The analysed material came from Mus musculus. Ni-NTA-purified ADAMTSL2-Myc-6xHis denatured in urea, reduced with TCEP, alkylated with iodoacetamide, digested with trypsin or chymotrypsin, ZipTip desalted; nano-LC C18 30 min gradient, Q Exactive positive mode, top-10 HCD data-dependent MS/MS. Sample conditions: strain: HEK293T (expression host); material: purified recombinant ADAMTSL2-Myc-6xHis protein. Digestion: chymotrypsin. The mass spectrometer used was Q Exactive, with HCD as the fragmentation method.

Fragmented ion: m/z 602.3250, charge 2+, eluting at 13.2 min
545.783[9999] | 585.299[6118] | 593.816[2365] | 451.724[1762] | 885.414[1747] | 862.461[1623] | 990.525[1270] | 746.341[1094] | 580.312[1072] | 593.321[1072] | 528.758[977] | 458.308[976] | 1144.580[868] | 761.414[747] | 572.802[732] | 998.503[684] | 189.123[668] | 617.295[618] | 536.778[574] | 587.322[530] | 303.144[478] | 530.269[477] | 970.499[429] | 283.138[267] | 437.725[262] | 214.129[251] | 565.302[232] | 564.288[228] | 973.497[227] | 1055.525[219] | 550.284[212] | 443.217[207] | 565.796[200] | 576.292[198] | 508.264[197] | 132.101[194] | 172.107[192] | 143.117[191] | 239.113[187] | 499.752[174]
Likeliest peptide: [+57.0215]-RQTSSERLGL
Estimated confidence: fairly confident
PTMs: carbamidomethylation on the N-terminus | Formula: C48H86N18O18 | Backbone bonds with an ion: 9 of 9 | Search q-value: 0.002 | Protein match: ADAMTS-like protein 2 (Adamtsl2, Q7TSK7) | Position in protein: 379-388 | Protein's organism: Mus musculus | Observed mass: 1202.635 Da | Residues whose order the peaks leave open: none
Ion assignments:
593.816	precursor-17^2+
451.724	b7^2+
885.414	b7-17
862.461	y8
990.525	y9
746.341	b6
593.321	precursor-18^2+
458.308	y4
761.414	y7
998.503	b8-17
189.123	y2
617.295	b5
536.778	b9^2+
530.269	b4
214.129	b1
973.497	y9-17
1055.525	b9-17
443.217	b7-17^2+
508.264	b8^2+
132.101	y1
499.752	b8-17^2+